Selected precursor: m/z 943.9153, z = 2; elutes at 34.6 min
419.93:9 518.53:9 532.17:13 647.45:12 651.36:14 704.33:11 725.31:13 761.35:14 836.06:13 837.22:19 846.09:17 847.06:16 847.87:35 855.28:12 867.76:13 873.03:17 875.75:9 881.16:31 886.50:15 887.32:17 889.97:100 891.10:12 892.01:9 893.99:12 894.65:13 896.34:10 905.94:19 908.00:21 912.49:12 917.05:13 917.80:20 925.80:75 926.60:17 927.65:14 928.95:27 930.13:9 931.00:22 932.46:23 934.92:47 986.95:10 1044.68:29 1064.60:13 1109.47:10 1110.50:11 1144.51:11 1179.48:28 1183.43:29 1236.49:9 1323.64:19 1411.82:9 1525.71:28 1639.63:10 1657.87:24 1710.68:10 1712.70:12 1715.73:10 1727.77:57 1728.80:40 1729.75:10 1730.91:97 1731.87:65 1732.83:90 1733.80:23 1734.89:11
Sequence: (+304.21)-GGGGGGGGGGGC(+57.02)SGSGSSASR
Match confidence: 0.99
Elemental formula: C63[13C]7H116N26[15N]2O31S | Calculated mass: 1885.8258 Da | Precursor error: -5.1 ppm | Share of listed intensity explained: 18% | Bonds covered: 9 of 20 | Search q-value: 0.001 | From protein: Phosphatidylinositol 4-kinase alpha (PI4KA, P42356) | Residues: 8-28 | Species: Homo sapiens | Measured neutral mass: 1885.816 Da
Annotation: 934.92 = parent-H2O++; 1183.43 = y14; 1525.71 = y20; 1179.48 = b13; 932.46 = b11; 1323.64 = b15; 761.35 = b8; 651.36 = y7; 647.45 = b6; 1712.70 = b20; 704.33 = b7; 1109.47 = y13-NH3; 1236.49 = b14

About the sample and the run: The sample was sourced from Homo sapiens. Biotin labeling (500 µM, 1 h), streptavidin pulldown, on-bead trypsin digestion, TMT10plex labeling, high-pH reversed-phase fractionation into 8 fractions; nano-LC C18 on Orbitrap Fusion with multinotch SPS-MS3; Proteome Discoverer 2.4. Enzyme used for proteolysis: trypsin. MS2 spectra: CID, acquired on Orbitrap Fusion. Fragment m/z values are accurate only to about 0.5.